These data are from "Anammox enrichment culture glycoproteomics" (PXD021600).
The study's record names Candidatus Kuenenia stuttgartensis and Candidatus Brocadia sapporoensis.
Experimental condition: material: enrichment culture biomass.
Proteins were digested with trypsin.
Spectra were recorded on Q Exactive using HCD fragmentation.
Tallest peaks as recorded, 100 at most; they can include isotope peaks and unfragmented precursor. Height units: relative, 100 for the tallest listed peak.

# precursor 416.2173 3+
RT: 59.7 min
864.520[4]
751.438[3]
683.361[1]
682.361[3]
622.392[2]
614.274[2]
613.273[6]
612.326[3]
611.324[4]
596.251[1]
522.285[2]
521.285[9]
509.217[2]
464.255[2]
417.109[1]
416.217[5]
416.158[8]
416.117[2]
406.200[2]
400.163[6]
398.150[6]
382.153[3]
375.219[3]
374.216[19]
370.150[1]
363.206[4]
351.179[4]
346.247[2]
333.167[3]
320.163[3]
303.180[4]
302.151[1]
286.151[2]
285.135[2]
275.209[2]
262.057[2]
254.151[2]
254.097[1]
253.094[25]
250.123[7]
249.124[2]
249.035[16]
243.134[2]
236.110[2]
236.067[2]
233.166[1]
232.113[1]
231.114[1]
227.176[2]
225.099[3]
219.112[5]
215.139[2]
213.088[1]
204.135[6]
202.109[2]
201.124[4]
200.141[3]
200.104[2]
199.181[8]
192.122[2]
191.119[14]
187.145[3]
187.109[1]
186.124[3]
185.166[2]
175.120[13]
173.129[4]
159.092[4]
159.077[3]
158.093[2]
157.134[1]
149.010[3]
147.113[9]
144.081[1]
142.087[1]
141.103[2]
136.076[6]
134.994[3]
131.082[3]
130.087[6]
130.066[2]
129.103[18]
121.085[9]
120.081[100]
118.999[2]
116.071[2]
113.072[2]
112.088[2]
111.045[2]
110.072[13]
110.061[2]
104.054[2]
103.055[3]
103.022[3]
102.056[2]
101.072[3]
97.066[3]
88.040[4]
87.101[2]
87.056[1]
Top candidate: NVHFDIFAQR
Confidence in the match: high, 99%
Modified residues: none; Formula: C57H83N17O15; Calculated mass: 1245.6255 Da; Precursor error: +3.7 ppm; Measured neutral mass: 1245.630 Da; Order not fixed by the main ion series: N1-H3, F4-D5
Fragment matches:
m/z 175.120: y1
m/z 303.180: y2
m/z 374.216: y3
m/z 521.285: y4
m/z 351.179: b3
m/z 613.273: b5
m/z 158.093: y1-NH3
m/z 286.151: y2-NH3
m/z 333.167: b3-H2O
m/z 596.251: b5-NH3
m/z 87.056: a1
m/z 186.124: a2
m/z 416.217: prec^3
m/z 400.163: internal-HFD
m/z 88.040: immonium D
m/z 101.072: immonium Q
m/z 110.072: immonium H
m/z 112.088: immonium R-NH3
m/z 120.081: immonium F
m/z 121.085: immonium F isotope
m/z 375.219: y3 isotope
m/z 522.285: y4 isotope
m/z 614.274: b5 isotope